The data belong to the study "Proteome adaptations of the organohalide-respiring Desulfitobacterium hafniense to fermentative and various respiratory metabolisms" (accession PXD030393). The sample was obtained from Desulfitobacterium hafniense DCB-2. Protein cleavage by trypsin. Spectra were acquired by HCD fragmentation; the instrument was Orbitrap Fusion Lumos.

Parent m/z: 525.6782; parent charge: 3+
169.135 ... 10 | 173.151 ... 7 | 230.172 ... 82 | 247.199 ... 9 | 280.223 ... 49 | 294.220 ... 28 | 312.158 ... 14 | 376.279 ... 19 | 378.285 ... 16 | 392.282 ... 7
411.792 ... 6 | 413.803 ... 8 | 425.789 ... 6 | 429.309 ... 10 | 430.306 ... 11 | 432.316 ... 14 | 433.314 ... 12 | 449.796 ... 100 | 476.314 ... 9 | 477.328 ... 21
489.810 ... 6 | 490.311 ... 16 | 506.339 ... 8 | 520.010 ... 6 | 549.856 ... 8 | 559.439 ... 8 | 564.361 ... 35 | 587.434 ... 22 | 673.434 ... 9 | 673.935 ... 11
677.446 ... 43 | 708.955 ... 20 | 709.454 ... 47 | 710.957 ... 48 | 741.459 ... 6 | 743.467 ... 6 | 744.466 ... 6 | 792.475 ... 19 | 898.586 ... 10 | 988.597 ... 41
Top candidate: [+229.1629]-K[+229.1629]PVDLSTK[+229.1629]
Conf.: 99%
Monoisotopic mass: 1574.0012 Da
Intensity explained: 57%
Bond coverage: 6 of 7
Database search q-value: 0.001
Protein: DEAD/DEAH box helicase domain protein (Dhaf_0631, B8FV51)
Protein's organism: Desulfitobacterium hafniense
Assigned peaks: 449.796 b4^2; 230.172 whole tag; 677.446 y4; 988.597 y7; 564.361 y3; 294.220 b1^2; 587.434 b1; 477.328 y2; 376.279 y1; 792.475 y5; 312.158 internal PVD; 898.586 b4; 506.339 b5^2; 549.856 b6^2; 559.439 a1; 392.282 b3^2